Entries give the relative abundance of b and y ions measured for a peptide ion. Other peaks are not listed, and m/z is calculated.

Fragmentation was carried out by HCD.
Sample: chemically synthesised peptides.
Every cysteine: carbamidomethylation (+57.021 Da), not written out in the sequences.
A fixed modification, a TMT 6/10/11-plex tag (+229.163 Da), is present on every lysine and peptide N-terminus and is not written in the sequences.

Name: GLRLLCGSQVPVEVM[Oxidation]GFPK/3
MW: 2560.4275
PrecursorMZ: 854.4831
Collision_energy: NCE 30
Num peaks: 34
237.168 3 y2^2+
376.276 8 y1
391.776 1 b5^2+
412.731 2 y5^2+
462.265 2 y6^2+
471.791 1 b6^2+
473.328 100 y2
543.818 2 b8^2+
607.847 65 b9^2+
620.397 10 y3
624.847 31 y9^2+
657.382 99 b10^2+
674.381 3 y10^2+
677.418 39 y4
705.908 10 b11^2+
755.442 24 b12^2+
782.545 2 b5
819.964 58 b13^2+
824.454 25 y5
869.498 31 b14^2+
923.522 13 y6
942.576 1 b6
943.016 16 b15^2+
971.526 10 b16^2+
1045.060 12 b17^2+
1052.565 10 y7
1086.629 3 b8
1151.633 3 y8
1214.688 11 b9
1248.686 24 y9
1313.756 42 b10
1509.877 4 b12
1638.920 4 b13
1737.988 2 b14

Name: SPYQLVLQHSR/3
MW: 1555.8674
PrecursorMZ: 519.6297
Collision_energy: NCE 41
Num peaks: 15
175.119 55 y1
200.109 7 y3^2+
262.151 19 y2
317.202 85 b1
399.210 26 y3
414.255 12 b2
527.268 38 y4
577.318 92 b3
640.353 72 y5
705.377 100 b4
739.421 43 y6
818.461 26 b5
852.505 19 y7
917.529 6 b6
980.564 4 y8

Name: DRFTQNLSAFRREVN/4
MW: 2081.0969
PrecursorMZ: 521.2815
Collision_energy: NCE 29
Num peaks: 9
133.061 2 y1
251.153 2 b2^2+
345.197 2 b1
439.240 2 b5^2+
496.262 6 b6^2+
517.273 100 y4
552.804 2 b7^2+
603.323 3 y10^2+
631.838 2 b9^2+

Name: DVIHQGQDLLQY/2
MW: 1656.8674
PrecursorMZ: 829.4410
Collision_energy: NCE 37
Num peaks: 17
182.081 2 y1
310.140 1 y2
345.197 7 b1
440.248 9 b6^2+
444.266 18 b2
504.277 10 b7^2+
557.350 43 b3
561.791 100 b8^2+
618.333 15 b9^2+
674.875 3 b10^2+
694.409 34 b4
822.467 7 b5
879.489 3 b6
1007.547 3 b7
1122.574 9 b8
1235.658 2 b9
1348.742 1 b10

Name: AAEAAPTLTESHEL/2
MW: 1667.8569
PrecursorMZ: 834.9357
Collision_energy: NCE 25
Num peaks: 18
301.207 34 b1
372.244 19 b2
398.203 91 y3
485.235 68 y4
572.324 57 b4
584.796 21 y11^2+
614.278 19 y5
643.361 100 b5
704.867 37 b12^2+
715.326 22 y6
769.388 66 b13^2+
841.462 27 b7
954.546 35 b8
1026.510 18 y9
1055.593 16 b9
1097.547 9 y10
1184.636 38 b10
1271.668 38 b11

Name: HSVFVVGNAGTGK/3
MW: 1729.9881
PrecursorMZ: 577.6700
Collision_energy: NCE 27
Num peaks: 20
277.168 3 b3^2+
350.703 38 b4^2+
376.276 21 y1
400.237 56 b5^2+
433.297 49 y2
449.771 21 b6^2+
478.282 31 b7^2+
534.345 26 y3
535.303 36 b8^2+
553.330 13 b3
570.822 82 b9^2+
591.366 100 y4
599.333 10 b10^2+
662.403 15 y5
700.398 33 b4
776.446 8 y6
799.466 44 b5
833.468 21 y7
898.535 18 b6
955.556 10 b7

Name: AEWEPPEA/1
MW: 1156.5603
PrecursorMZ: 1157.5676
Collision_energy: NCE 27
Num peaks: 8
301.207 3 b1
316.150 3 y3
413.203 31 y4
430.250 11 b2
616.329 12 b3
745.372 100 b4
842.425 10 b5
1068.520 6 b7

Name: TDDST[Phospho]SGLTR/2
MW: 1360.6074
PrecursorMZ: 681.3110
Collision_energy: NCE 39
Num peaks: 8
175.119 76 y1
276.167 11 y2
331.218 15 b1
389.251 4 y3
446.245 49 b2
533.304 43 y5
561.272 100 b3
648.304 10 b4

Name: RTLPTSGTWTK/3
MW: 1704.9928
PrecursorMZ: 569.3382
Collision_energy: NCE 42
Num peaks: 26
193.639 5 b1^2+
244.163 13 b2^2+
300.705 7 b3^2+
332.205 1 y3^2+
349.232 10 b4^2+
376.276 58 y1
386.271 13 b1
399.755 10 b5^2+
443.271 11 b6^2+
471.782 16 b7^2+
477.323 100 y2
487.319 6 b2
522.306 9 b8^2+
600.403 6 b3
615.346 2 b9^2+
663.403 23 y3
665.869 1 b10^2+
764.450 5 y4
798.503 2 b5
821.472 6 y5
885.536 2 b6
908.504 5 y6
942.557 4 b7
1009.552 2 y7
1043.605 4 b8
1106.604 2 y8

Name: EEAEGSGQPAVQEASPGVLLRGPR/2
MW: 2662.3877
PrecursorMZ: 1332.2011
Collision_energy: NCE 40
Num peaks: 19
175.119 16 y1
272.172 13 y2
329.193 31 y3
359.213 52 b1
488.255 72 b2
559.292 32 b3
688.335 66 b4
745.357 39 b5
823.970 20 y16^2+
832.389 31 b6
889.410 37 b7
964.605 15 y9
988.537 27 y20^2+
1017.469 100 b8
1051.637 11 y10
1088.577 13 y22^2+
1122.674 17 y11
1153.098 12 y23^2+
1185.558 27 b10

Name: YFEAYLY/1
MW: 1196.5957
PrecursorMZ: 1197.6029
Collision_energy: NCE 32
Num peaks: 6
393.234 37 b1
540.302 26 b2
669.345 90 b3
740.382 100 b4
903.445 82 b5
1016.529 28 b6

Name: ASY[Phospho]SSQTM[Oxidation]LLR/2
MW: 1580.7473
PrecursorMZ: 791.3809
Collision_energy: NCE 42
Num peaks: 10
175.119 100 y1
288.203 17 y2
301.207 53 b1
388.239 29 b2
401.287 20 y3
631.269 14 b3
718.301 22 b4
805.333 24 b5
933.392 12 b6
1034.439 4 b7